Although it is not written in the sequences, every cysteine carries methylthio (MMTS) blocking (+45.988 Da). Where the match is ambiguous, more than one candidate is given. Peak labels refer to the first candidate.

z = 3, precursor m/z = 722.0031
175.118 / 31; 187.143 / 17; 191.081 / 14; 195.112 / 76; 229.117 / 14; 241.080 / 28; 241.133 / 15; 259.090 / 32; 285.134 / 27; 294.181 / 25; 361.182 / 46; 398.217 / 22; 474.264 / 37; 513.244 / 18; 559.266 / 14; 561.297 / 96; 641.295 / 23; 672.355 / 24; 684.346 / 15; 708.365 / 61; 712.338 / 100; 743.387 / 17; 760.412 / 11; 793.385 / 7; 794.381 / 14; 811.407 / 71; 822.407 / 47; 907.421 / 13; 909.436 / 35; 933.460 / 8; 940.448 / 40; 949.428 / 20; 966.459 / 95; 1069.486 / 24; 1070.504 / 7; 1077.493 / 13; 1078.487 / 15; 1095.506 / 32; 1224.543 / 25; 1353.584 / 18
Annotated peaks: y1 at 175.118, int(LD) at 229.117, int(EE-H2O) at 241.080, int(EE) at 259.090, b2 at 285.134, y3 at 361.182, b3 at 398.217, y4 at 474.264, b4 at 513.244, y5 at 561.297, b5 at 641.295, a6 at 684.346, y6 at 708.365, b6 at 712.338, b7-NH3 at 794.381, b7 at 811.407, y7 at 822.407, y8 at 909.436, b8 at 940.448, y9-NH3 at 949.428, y9 at 966.459, b9 at 1069.486, y10-H2O at 1077.493, y10-H2O 13C at 1078.487, y10 at 1095.506, y11 at 1224.543, y12 at 1353.584
Top hit: FHLDQAVEEEGSNFSLGER (almost certain)
Elemental formula: C93H138N26O34; Calculated mass: 2162.9869 Da; Share of listed intensity explained: 80%; Backbone bonds with an ion: 16 of 18; From protein: Oligomycin resistance ATP-dependent permease YOR1 (YOR1, P53049); Protein positions: 1354-1372; Order taken from the database: F1-H2, G17-E18

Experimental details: The analysed material came from Saccharomyces cerevisiae. Recorded for this sample: material: whole cell lysate, affinity pulldown eluate; medium: YPD; time: mid-exponential phase. Digest: trypsin. The mass spectrometer used for acquisition was Q Exactive.